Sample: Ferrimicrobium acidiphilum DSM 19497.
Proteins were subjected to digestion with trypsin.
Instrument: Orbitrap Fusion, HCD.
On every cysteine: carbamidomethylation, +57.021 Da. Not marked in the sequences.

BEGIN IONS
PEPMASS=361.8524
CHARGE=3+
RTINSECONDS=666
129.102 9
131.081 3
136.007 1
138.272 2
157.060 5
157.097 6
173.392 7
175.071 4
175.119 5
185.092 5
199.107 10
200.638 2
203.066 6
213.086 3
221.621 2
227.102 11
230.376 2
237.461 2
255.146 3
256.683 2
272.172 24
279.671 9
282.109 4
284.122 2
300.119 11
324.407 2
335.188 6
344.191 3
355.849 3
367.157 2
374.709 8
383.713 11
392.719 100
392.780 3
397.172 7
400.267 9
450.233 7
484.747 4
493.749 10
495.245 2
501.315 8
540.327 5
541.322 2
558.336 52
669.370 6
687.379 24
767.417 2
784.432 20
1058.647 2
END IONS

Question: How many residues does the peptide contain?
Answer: Its length is 10 residues.

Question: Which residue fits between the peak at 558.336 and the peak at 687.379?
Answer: Gap 129.043: glutamate (E), residue mass 129.043.

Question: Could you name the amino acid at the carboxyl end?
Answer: Arginine, written R.

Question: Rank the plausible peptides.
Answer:
  PSDPEGTKPR [firm, 99%]

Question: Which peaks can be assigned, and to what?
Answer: 392.719 (y7++), 558.336 (y5+), 272.172 (y2+), 687.379 (y6+), 784.432 (y7+), 383.713 (y7-H2O++), 300.119 (b3+), 227.102 (int. PE), 493.749 (y9++), 199.107 (int. PE-CO), 400.267 (y3+), 279.671 (y5++), 501.315 (y4+), 450.233 (y8++), 397.172 (b4+), 157.097 (a2+), 669.370 (y6-H2O+), 335.188 (y6-H2O++), 203.066 (int. SD), 175.119 (y1+), 185.092 (b2+), 540.327 (y5-H2O+), 175.071 (int. SD-CO), 282.109 (b3-H2O+), 484.747 (y9-H2O++), 355.849 (p-H2O+++), 344.191 (y6++), 255.146 (y2-NH3+), 213.086 (int. DP), 284.122 (int. PEG), 200.638 (y3++)

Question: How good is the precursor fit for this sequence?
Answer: The theoretical m/z is 361.8525, which gives an error of -0.2 ppm.